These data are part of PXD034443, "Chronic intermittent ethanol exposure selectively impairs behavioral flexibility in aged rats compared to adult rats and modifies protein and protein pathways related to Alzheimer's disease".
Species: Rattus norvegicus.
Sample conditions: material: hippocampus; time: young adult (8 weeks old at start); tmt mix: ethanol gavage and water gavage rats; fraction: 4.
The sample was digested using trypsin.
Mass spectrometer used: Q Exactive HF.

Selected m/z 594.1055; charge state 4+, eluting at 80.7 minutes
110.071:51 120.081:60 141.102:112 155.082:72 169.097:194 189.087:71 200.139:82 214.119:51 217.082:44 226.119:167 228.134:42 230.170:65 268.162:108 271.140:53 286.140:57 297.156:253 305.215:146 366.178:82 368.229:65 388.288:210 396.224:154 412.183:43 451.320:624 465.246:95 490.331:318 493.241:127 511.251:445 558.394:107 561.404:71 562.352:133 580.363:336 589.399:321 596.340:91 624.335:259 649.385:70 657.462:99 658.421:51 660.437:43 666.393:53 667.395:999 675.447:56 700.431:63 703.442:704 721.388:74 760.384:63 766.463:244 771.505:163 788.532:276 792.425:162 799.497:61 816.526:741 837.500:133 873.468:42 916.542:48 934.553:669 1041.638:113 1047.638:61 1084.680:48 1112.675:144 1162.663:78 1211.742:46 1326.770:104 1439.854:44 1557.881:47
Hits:
* K[TMTpro]GVNLPGAAVDLPAVSEK[TMTpro] 0.80
* [TMTpro]-KGVNLPGAAVDLPAVSEK[TMTpro] 0.15
The doubt is over which residue is modified.
Labelled peaks under the best match: 667.395 y3, 816.526 b5, 703.442 b4, 934.553 y6, 451.320 y1, 511.251 int PGAAVD, 580.363 y2, 589.399 b3, 490.331 b2, 788.532 a5, 297.156 int PGAA, 766.463 y4, 169.097 int PA, 226.119 int PGA, 396.224 int PGAAV, 305.215 tag ion, 1112.675 b9, 837.500 y5, 562.352 y2-H2O, 1041.638 b8, 141.102 int PA-CO, 1326.770 b11, 200.139 int NL-CO, 1162.663 y8, 155.082 int PG, 189.087 int SE-CO, 561.404 a3, 649.385 y3-H2O, 799.497 b5-NH3, 1047.638 y7, 286.140 int AVD, 675.447 a4, 271.140 int GVN, 214.119 int VN, 916.542 y6-H2O, 1084.680 a9, 1557.881 y13, 1211.742 b10, 1439.854 b12, 217.082 int SE, 228.134 int NL